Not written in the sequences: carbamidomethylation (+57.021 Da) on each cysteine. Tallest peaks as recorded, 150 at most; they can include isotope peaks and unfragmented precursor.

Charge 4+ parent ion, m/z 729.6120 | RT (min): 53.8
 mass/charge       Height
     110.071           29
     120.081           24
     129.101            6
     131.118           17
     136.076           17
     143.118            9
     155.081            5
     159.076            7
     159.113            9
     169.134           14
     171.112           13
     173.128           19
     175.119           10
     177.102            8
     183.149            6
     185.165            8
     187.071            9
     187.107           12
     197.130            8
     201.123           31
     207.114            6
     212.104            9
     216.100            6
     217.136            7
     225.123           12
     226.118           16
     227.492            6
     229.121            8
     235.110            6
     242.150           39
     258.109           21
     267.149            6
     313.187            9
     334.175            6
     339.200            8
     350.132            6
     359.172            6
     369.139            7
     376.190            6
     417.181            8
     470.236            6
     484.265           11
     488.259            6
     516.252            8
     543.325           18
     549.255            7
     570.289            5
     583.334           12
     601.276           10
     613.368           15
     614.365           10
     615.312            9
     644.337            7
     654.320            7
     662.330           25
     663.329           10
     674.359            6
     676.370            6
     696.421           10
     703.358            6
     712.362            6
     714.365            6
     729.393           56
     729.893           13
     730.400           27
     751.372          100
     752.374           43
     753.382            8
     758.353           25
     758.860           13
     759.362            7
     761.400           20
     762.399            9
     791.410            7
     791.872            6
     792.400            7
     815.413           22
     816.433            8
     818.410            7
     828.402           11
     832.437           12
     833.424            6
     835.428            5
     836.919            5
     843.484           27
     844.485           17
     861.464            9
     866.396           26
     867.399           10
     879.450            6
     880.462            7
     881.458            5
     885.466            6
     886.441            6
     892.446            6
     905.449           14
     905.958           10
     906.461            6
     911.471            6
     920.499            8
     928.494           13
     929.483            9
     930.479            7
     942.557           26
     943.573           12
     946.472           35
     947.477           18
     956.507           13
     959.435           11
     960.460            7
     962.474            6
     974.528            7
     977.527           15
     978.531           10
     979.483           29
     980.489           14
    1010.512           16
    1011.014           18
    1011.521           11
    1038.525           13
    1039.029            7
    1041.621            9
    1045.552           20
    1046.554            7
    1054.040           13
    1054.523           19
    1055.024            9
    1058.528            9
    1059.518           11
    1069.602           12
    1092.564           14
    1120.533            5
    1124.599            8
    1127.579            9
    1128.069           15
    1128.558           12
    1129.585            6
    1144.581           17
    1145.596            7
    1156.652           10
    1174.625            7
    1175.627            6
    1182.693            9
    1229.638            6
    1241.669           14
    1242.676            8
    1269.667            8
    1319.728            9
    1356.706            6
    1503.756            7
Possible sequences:
* IQADAYFSPIHSQLDHLLDPSSFTGR (99%)
Formula: C131H195N35O41
Mass error: -2.1 ppm
Backbone bonds with an ion: 14 of 25
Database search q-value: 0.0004
Protein: Adenylosuccinate lyase (ADSL, A3KN12)
Location: 433-458
Species: Bos taurus
Measured neutral mass: 2914.419 Da
Residues whose order the peaks leave open: I1-Q2, D4-Y6, P9-I10, S12-D15, S21-G25
Identified fragments: 751.37 [y7], 752.37 [y7 iso1], 242.15 [b2], 110.07 [immonium H], 979.48 [y9], 866.40 [y8], 120.08 [immonium F], 258.11 [ADA internal], 1011.01 [y18^2 iso1], 136.08 [immonium Y], 1010.51 [y18^2], 980.49 [y9 iso1], 1092.56 [y10], 905.45 [y16^2], 1054.04 [y19^2], 225.12 [b2-NH3], 1011.52 [y18^2 iso2], 828.40 [y15-NH3^2], 175.12 [y1], 905.96 [y16^2 iso1], 867.40 [y8 iso1], 1127.58 [y20^2], 313.19 [b3], 615.31 [y11^2], 753.38 [y7 iso2], 654.32 [y6], 960.46 [b17-NH3^2], 376.19 [y7^2], 1229.64 [y11], 906.46 [y16^2 iso2], 350.13 [DAY internal], 836.92 [y15^2]

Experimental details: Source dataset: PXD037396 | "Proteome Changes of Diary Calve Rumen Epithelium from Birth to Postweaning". Taxonomy: Bos taurus. The sample: strain: Holstein; material: rumen epithelium. The protease here was trypsin. MS instrument: Q Exactive HF | fragmentation: HCD.